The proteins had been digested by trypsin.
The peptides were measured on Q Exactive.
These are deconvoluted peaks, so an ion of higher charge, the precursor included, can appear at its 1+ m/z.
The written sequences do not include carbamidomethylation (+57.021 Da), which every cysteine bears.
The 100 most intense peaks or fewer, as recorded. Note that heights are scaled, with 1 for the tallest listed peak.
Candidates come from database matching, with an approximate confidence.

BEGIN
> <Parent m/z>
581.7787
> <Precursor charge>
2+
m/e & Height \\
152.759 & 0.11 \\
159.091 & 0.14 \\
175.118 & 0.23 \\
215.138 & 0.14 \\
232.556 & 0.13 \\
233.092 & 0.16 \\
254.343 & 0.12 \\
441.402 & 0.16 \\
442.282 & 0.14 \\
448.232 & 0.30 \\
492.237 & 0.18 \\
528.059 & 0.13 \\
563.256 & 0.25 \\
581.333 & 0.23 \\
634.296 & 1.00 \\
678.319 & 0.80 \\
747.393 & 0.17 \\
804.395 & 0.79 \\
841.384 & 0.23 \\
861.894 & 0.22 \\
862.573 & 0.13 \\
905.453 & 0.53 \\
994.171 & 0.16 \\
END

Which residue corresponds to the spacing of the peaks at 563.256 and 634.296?
Spacing 71.040 -> alanine (A), residue mass 71.037.

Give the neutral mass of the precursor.
Subtract 1.00728 from the m/z and multiply the result by 2: 1161.543 Da.

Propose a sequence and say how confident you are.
{"GAETGLADWSR": 0.99}

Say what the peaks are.
159.091 → imm(W)
175.118 → y1
448.232 → y3
563.256 → y4
634.296 → y5
747.393 → y6
804.395 → y7
905.453 → y8

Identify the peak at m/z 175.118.
Assignment for m/z 175.118: y1, i.e. the last residue (R), charge 1+.

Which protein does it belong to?
tRNA-dihydrouridine(16/17) synthase [NAD(P)(+)] (CELE_F36A2.2, Q9XVN8), residues 237 to 247.

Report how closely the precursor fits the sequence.
+1.2 ppm, based on a calculated m/z of 581.7780.